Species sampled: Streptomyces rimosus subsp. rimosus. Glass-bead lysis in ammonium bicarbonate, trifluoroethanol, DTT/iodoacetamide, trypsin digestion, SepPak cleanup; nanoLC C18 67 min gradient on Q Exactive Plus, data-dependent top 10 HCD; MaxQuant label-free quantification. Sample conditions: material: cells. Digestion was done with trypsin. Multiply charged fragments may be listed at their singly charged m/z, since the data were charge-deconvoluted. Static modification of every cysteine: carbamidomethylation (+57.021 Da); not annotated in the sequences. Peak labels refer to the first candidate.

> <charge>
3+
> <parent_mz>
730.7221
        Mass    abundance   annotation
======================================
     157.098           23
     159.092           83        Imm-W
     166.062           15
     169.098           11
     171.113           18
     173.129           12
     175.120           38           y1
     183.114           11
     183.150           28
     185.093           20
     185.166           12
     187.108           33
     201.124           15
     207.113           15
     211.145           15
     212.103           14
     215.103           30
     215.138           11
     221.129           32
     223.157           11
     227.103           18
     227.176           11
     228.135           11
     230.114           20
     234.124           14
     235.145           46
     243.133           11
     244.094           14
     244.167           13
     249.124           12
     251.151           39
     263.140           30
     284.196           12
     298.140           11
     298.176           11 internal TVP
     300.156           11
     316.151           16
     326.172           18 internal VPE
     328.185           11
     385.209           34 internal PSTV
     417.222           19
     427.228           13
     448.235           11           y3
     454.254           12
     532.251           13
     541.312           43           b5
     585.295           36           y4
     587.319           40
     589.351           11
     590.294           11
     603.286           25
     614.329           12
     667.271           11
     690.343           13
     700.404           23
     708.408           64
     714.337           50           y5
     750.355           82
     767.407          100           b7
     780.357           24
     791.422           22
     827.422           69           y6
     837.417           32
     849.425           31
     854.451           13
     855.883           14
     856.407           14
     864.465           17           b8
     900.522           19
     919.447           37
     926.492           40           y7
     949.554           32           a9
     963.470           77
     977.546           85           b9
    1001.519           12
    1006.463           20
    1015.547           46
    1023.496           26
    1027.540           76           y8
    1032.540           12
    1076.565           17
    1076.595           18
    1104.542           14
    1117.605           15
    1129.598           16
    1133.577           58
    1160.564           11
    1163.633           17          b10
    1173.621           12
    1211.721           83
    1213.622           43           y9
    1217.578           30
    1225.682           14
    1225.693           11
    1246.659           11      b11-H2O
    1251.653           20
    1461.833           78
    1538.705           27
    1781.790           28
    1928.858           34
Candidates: {"RPSTVPEPLWTVIEHCLR": "very high"}
Modifications: only the fixed ones | Formula: C98H156N28O27S | Intensity explained: 30% | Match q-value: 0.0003 | Precursor neutral mass: 2189.144 Da | Order not fixed by the main ion series: R1-V5, P6-E7, C16-L17